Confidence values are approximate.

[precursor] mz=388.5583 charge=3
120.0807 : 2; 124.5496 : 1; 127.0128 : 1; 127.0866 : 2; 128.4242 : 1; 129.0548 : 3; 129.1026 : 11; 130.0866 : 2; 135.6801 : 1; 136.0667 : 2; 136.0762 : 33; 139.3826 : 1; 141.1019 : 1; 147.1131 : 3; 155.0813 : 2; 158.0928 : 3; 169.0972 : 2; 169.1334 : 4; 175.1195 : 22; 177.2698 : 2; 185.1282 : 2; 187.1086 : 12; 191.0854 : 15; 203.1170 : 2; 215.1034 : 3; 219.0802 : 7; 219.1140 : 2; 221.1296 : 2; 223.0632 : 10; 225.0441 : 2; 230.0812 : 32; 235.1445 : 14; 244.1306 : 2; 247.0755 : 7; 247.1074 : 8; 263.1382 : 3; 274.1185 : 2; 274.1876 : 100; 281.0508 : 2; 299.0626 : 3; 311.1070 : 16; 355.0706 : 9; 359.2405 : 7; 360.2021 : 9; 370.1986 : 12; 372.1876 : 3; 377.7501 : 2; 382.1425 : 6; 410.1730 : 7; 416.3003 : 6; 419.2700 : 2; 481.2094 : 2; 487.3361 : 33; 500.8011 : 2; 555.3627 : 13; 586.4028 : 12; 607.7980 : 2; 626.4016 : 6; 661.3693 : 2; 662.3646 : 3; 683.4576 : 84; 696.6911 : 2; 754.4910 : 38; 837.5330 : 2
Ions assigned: y1 = 147.1131, y3 = 416.3003, y4 = 487.3361, y5 = 586.4028, y6 = 683.4576, y7 = 754.4910, y7^2 = 377.7501, b2 = 263.1382, b3 = 410.1730, b4 = 481.2094, y1-H2O = 129.1026, y1-NH3 = 130.0866, y8-CH4SO = 837.5330, a2 = 235.1445, internal YM(+15.99)A = 382.1425, imm. Y = 136.0762
Shortlist:
- VYM(+15.99)APVALRK, probability 0.99
Molecular formula: C53H90N14O13S
Calculated mass: 1162.6533 Da
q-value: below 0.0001
Observed mass: 1162.653 Da
Order taken from the database: V1-Y2, L8-R9

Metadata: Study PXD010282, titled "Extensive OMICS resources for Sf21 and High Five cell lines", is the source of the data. Organisms in this study: Spodoptera frugiperda and Trichoplusia ni. Recorded for this sample: strain: High Five; material: cells; extract: tryptic peptides, high pH reversed-phase prefractionated; method: MaxQuant Andromeda peak list, HCD FTMS. The proteins were cleaved with trypsin. Note that fragments of known charge are reported as if singly charged.